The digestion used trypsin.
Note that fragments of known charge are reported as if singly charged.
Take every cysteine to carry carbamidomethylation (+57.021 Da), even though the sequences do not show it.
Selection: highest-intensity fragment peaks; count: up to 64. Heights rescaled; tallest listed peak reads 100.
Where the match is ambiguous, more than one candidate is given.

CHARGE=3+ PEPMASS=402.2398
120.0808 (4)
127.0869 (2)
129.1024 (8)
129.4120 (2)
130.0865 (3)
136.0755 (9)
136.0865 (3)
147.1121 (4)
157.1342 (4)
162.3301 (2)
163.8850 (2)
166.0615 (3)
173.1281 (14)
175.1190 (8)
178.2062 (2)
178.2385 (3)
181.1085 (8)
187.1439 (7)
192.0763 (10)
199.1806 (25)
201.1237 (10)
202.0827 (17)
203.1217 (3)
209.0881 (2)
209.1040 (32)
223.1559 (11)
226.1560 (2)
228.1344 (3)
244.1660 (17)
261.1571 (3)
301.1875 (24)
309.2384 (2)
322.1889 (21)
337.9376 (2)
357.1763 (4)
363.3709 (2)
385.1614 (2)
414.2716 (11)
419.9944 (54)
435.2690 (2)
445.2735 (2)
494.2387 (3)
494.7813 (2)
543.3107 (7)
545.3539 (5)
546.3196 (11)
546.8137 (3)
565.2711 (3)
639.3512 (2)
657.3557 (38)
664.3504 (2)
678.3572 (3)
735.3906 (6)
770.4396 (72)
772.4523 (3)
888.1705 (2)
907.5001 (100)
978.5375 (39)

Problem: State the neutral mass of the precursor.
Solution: (m/z − 1.00728) × 3 = 1203.698 Da.

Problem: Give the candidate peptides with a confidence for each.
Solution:
* LIAHINELGPK (0.99)

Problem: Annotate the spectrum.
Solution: 147.11 [y1 +K] | 244.17 [y2 +P] | 301.19 [y3 +G] | 414.27 [y4 +L] | 543.31 [y5 +E] | 657.36 [y6 +N] | 770.44 [y7 +I] | 907.50 [y8 +H] | 978.54 [y9 +A] | 546.32 [y10^2 +I] | 435.27 [b4] | 129.10 [y1-H2O] | 130.09 [y1-NH3] | 226.16 [y2-H2O] | 639.35 [y6-H2O] | 199.18 [a2] | 181.11 [internal-AH-CO] | 209.10 [internal-AH] | 228.13 [internal-IN] | 322.19 [internal-IAH] | 357.18 [internal-INE] | 494.24 [internal-HINE]

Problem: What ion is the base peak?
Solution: The peak at m/z 907.5001 comes from y8, that is, the last 8 residues (HINELGPK), charge 1+.